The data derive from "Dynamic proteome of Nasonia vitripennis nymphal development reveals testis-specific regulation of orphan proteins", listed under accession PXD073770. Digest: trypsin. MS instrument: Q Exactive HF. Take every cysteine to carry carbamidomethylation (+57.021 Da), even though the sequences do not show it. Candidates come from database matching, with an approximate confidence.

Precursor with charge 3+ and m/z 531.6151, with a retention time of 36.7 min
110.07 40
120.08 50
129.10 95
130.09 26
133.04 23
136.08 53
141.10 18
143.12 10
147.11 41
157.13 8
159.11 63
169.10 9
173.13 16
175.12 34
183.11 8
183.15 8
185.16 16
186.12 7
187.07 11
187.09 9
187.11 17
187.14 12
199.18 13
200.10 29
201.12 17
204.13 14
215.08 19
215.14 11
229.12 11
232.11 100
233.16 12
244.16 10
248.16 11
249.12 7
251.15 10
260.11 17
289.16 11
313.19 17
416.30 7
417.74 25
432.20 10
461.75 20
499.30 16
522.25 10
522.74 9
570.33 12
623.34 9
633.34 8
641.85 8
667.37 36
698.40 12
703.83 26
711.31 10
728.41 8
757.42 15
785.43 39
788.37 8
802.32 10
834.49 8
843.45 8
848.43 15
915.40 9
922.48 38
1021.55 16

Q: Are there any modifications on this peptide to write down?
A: No, none to report.

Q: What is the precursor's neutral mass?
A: Computed: 1591.823 Da. Method: (m/z − 1.00728) × 3.

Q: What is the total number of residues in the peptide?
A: Residue count: 14.

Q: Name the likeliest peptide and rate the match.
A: CVAQIVHSQAPNIR - almost certain, 99%

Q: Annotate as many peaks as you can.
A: Imm-H 110.07; a1 133.04; y1 175.12; a2 232.11; b2 260.11; int AQI 313.19; y8^2+ 461.75; y4 499.30; y5 570.33; y11-17^2+ 623.34; y12^2+ 667.37; y6 698.40; y7 785.43; y8 922.48; y9 1021.55

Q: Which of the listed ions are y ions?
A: y1, y4, y5, y6, y7, y8, y9 and y12.